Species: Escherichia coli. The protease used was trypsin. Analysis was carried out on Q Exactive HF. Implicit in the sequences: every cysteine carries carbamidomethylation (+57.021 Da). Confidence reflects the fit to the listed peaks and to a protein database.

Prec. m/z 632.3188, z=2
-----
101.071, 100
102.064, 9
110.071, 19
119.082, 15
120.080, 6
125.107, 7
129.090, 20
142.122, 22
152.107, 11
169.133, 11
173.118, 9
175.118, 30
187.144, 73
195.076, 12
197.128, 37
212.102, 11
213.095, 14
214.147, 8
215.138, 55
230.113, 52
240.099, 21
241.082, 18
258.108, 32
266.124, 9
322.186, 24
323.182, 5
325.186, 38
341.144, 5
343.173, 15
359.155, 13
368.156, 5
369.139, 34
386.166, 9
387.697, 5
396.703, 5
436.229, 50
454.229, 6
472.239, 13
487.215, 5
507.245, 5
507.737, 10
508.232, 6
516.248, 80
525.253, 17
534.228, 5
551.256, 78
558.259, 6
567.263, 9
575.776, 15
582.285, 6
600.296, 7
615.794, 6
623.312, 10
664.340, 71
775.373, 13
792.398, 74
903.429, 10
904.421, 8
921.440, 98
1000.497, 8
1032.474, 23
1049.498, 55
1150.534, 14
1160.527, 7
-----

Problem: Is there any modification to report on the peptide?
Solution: No, none.

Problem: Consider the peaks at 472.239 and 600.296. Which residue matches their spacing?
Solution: Between the peaks lies a gap of 128.057, matching glutamine (Q), for which the residue mass is 128.059.

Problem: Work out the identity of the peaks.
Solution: immonium Q = 101.071, y7 = 921.440, y8-H2O^2+ = 516.248, y4 = 551.256, y6 = 792.398, a2 = 187.144, y5 = 664.340, y8 = 1049.498, b2 = 215.138, internal TQ = 230.113, y3 = 436.229, b3-H2O = 325.186, b2-H2O = 197.128, internal QE = 258.108, y1 = 175.118, y2 = 322.186, y8-NH3 = 1032.474, internal QE-H2O = 240.099, y8^2+ = 525.253, y9^2+ = 575.776, b4 = 472.239, internal TQE = 359.155, y6-NH3 = 775.373, internal TQ-H2O = 212.102, p-H2O^2+ = 623.312, y7-H2O = 903.429, internal QEQ = 386.166, y9-NH3^2+ = 567.263, y7-NH3 = 904.421, b5 = 600.296, immonium F = 120.080, b5-H2O = 582.285, b4-H2O = 454.229, internal TQEQ = 487.215, internal TQE-H2O = 341.144, y6-H2O^2+ = 387.697, y6^2+ = 396.703, y4-NH3 = 534.228, internal QEQ-H2O = 368.156

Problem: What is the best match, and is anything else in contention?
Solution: {"LTQEQLDNFR": 0.99}

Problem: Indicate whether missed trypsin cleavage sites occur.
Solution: Zero missed sites.